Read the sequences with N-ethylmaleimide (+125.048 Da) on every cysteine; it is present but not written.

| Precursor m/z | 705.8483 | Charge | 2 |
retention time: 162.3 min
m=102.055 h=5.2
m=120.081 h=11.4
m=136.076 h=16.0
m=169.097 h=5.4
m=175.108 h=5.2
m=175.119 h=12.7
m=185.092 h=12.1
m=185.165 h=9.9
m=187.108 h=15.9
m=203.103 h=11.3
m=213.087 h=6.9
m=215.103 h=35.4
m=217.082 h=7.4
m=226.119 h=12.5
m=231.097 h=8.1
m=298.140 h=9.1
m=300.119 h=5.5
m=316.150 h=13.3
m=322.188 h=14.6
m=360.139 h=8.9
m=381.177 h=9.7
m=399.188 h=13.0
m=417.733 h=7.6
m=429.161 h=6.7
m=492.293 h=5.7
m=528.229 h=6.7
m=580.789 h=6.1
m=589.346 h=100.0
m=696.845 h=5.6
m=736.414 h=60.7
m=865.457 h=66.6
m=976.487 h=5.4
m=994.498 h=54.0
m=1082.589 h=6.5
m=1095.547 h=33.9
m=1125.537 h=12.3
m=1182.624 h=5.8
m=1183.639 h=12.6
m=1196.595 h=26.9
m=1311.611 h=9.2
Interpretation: VDTTEEFPGLFR, probability 99%
Share of listed intensity explained: 83%
Bonds covered: 10 of 11
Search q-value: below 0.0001
Explained peaks: 102.055 imm. E | 120.081 imm. F | 175.108 int TT-CO | 175.119 y1 | 185.092 int TT-H2O | 187.108 a2 | 203.103 int TT | 213.087 int TE-H2O | 215.103 b2 | 217.082 int DT | 231.097 int TE | 298.140 b3-H2O | 316.150 b3 | 322.188 y2 | 360.139 int TEE | 399.188 b4-H2O | 492.293 y4 | 528.229 b5-H2O | 589.346 y5 | 696.845 prec-H2O^2 | 736.414 y6 | 865.457 y7 | 976.487 y8-H2O | 994.498 y8 | 1095.547 y9 | 1196.595 y10 | 1311.611 y11

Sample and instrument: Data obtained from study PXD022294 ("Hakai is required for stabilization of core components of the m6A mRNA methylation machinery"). This one is from Drosophila melanogaster. Sample conditions: strain: S2R+; material: cells; genotype: control knockdown (lacZ dsRNA). The digestion used trypsin. Peptides were fragmented with HCD and the spectra were recorded on Q Exactive Plus.